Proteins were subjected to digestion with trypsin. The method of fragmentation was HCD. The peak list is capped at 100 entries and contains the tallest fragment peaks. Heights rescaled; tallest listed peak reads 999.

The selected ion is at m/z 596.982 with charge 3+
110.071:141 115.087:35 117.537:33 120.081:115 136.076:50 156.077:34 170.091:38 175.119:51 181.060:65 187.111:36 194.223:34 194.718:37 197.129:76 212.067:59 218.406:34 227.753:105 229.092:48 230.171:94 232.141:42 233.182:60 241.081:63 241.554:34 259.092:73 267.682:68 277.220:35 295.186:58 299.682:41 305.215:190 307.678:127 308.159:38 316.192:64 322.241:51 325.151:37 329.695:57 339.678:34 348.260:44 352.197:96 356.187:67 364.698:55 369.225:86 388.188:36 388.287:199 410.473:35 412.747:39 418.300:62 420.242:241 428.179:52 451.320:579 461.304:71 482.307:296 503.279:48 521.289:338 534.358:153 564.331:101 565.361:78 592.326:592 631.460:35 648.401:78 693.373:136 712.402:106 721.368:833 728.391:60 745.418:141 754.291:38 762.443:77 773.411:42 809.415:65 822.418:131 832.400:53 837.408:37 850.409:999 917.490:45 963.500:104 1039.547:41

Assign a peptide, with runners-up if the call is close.
(tmtpro)-DTAEEINNM(ox)K(tmtpro), probability 99%

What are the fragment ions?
{"451.320": "y1 +K(tmtpro)", "299.682": "y2^2+ +M(ox)", "712.402": "y3 +N", "420.242": "b1 +(tmtpro)-D", "521.289": "b2 +T", "592.326": "b3 +A", "721.368": "b4 +E", "850.409": "b5 +E", "963.500": "b6 +I", "534.358": "y2-64", "267.682": "y2-64^2+", "648.401": "y3-64", "762.443": "y4-64", "809.415": "y4-17", "503.279": "b2-18", "832.400": "b5-18", "564.331": "a3", "693.373": "a4", "822.418": "a5", "229.092": "int(NN)", "241.081": "int(EE-18)", "259.092": "int(EE)", "305.215": "tag ion"}

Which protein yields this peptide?
BRCA1-associated protein (BRAP, Q7Z569), residues 433 to 442.